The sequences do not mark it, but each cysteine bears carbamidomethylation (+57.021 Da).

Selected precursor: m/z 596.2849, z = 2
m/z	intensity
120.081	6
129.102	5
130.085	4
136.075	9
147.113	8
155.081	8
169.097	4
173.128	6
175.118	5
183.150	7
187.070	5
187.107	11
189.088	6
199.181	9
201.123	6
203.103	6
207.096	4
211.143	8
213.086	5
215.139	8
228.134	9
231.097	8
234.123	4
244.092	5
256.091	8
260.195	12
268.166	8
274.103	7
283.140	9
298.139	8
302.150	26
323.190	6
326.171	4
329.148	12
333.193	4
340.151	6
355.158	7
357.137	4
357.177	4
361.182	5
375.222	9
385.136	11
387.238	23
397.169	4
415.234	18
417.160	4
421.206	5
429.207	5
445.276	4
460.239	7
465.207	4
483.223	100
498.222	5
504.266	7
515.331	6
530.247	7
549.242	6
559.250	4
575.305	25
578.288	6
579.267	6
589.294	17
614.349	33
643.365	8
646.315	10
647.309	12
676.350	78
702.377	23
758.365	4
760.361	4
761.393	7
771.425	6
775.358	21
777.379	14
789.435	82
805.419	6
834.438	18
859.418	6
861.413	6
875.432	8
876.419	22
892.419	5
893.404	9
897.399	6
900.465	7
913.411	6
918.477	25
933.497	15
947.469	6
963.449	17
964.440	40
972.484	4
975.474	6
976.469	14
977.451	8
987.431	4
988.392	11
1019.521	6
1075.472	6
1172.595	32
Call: GDTELTAEDLK
Assignment confidence: highly likely, 90%
Modifications: none; Error: -9.6 ppm; Explained intensity: 27%; Bonds covered: 9 of 10; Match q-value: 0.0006; Measured neutral mass: 1190.555 Da; Residues the ladder does not order: G1-D2
Ion assignments: y1-H2O = 129.102, y1-NH3 = 130.085, y1 = 147.113, b3-H2O = 256.091, y2 = 260.195, b3 = 274.103, y3 = 375.222, b4-H2O = 385.136, TAED internal = 417.160, b5-H2O = 498.222, y4 = 504.266, y5 = 575.305, y6 = 676.350, y7-H2O = 771.425, y7 = 789.435, y8-H2O = 900.465, y8 = 918.477, y9 = 1019.521

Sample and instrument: organism=Schaalia odontolytica. The study asks how association with the ultrasmall epibiont Saccharibacteria (TM7) changes its host bacterium Schaalia odontolytica XH001 and its ability to induce periodontal inflammation. Cell wall proteomes of XH001 cultures with and without the TM7 epibiont (5 biological replicates each) were compared by nanoLC-MS/MS. Experimental condition: material: cell wall; medium: brain heart infusion (BHI) broth; time: 24 h growth; extract: mutanolysin-released cell wall proteins. The digesting enzyme was trypsin. Spectrometer: Orbitrap Fusion.